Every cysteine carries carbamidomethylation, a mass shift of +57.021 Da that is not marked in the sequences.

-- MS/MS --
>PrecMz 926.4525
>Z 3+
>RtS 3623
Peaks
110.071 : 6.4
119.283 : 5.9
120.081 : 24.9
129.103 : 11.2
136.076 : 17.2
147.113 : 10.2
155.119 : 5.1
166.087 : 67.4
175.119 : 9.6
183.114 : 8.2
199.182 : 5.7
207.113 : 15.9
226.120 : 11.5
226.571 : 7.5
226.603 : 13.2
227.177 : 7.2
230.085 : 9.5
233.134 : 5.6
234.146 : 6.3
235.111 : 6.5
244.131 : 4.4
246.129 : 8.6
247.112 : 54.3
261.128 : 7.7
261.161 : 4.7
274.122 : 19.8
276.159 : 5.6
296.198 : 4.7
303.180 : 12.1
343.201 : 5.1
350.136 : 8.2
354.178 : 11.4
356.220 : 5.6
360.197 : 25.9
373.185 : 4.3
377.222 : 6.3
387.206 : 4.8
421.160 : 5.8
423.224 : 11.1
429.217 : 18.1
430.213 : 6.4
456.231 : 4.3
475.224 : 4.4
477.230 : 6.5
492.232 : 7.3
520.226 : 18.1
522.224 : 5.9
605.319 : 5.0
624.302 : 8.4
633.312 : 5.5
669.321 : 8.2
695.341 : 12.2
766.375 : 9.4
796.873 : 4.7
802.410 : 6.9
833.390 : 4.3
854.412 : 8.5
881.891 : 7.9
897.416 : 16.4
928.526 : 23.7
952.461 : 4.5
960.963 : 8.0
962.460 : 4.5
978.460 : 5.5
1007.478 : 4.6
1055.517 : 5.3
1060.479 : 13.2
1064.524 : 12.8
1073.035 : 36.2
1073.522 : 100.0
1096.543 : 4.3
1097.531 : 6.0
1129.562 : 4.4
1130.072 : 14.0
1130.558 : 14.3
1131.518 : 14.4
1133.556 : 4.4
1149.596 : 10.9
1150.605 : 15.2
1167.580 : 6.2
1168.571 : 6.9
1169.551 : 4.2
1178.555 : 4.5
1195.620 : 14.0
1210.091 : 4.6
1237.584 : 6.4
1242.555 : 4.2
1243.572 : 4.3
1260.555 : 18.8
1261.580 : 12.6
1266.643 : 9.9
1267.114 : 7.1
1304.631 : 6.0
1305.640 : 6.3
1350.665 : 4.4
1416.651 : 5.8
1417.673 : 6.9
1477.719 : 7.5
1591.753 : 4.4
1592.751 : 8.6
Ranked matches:
1. VM(ox)LCIPQQTVDTAHAEICGTIFEK - 0.99
PTMs: oxidation on M2
Chemical formula: C119H193N31O39S3
Calculated monoisotopic mass: 2776.3234 Da
Precursor mass error: +4.4 ppm
Bonds covered: 12 of 23
Neutral mass: 2776.336 Da
Peak assignments: 110.071 -> imm H, 120.081 -> imm F, 129.103 -> y1-H2O+, 147.113 -> y1+, 183.114 -> b2-CH4SO+, 247.112 -> b2+, 276.159 -> y2+, 296.198 -> b3-CH4SO+, 354.178 -> PQQ internal, 360.197 -> b3+, 387.206 -> LCI internal, 421.160 -> M(ox)LC internal, 423.224 -> y3+, 456.231 -> b4-CH4SO+, 492.232 -> a4+, 520.226 -> b4+, 605.319 -> a5+, 633.312 -> b5+, 669.321 -> PQQTVD internal, 796.873 -> b14-H2O++, 854.412 -> y7+, 897.416 -> b16-NH3++, 962.460 -> b17++, 1064.524 -> y19-NH3++, 1073.035 -> y19++, 1096.543 -> y9+, 1129.562 -> y20++, 1167.580 -> y10+, 1168.571 -> b10-H2O+, 1304.631 -> y11+, 1305.640 -> y11+ M+1, 1591.753 -> y14+, 1592.751 -> b14-H2O+

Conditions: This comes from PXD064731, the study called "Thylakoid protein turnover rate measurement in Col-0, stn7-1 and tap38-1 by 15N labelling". The sample was taken from Arabidopsis thaliana. Conditions of this sample: strain: Col-0; genotype: wild type; treatment: 15N metabolic labelling. The digest was prepared with trypsin. Fragmentation was carried out by HCD, with Orbitrap Exploris 240 as the instrument.